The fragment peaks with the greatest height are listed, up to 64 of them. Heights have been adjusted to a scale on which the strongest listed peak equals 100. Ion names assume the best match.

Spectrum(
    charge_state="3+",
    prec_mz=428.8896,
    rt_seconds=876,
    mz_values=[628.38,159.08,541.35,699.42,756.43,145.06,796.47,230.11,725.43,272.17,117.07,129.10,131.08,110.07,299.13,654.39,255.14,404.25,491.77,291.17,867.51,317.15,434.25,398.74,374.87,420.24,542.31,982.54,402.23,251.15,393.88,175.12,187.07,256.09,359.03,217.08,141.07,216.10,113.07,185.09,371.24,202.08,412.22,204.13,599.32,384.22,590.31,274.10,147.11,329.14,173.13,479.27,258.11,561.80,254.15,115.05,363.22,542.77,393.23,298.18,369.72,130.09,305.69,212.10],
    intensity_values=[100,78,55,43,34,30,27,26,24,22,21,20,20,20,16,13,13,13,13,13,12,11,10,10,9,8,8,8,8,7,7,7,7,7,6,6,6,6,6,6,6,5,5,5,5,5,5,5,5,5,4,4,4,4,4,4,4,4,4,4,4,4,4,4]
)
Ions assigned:
- 147.11: y1
- 204.13: y2
- 291.17: y3
- 404.25: y4
- 654.39: y6
- 725.43: y7
- 363.22: y7++
- 796.47: y8
- 398.74: y8++
- 867.51: y9
- 434.25: y9++
- 982.54: y10
- 491.77: y10++
- 599.32: y13++
- 145.06: b2
- 202.08: b3
- 129.10: y1-H2O
- 130.09: y1-NH3
- 561.80: y12-H2O++
- 590.31: y13-H2O++
- 117.07: a2
- 216.10: int. GGT
- 256.09: int. GTD-H2O
- 258.11: int. DAA
- 274.10: int. GTD
- 329.14: int. DAAA
- 393.23: int. AALH
- 110.07: imm(H)
Likeliest peptide: SGGTDAAALHLSGK - 99%
Calculated monoisotopic mass: 1283.6470 Da
Share of listed intensity explained: 35%
Cleavages seen: 12 of 13
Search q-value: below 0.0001
Source protein: Glutamyl aminopeptidase (Amuc_1103, B2UR44)
Taxon: Akkermansia muciniphila
Stretches of unproven order: L9-H10
Likely interfering peptide: TGASLGVPR/2 at m/z 429.25, with b2 159.08, y1 175.12, b3 230.11, y2 272.17, b4 317.15, y3 371.24, y5 541.35, y6 628.38, y7 699.42, y8 756.43

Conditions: This one is from Akkermansia muciniphila ATCC BAA-835. Recorded for this sample: strain: MucT (ATCC BAA-835); material: cells; medium: basal medium; treatment: vehicle control; time: 21 h. Enzyme: trypsin. Run on Orbitrap Exploris 480, fragmented with HCD.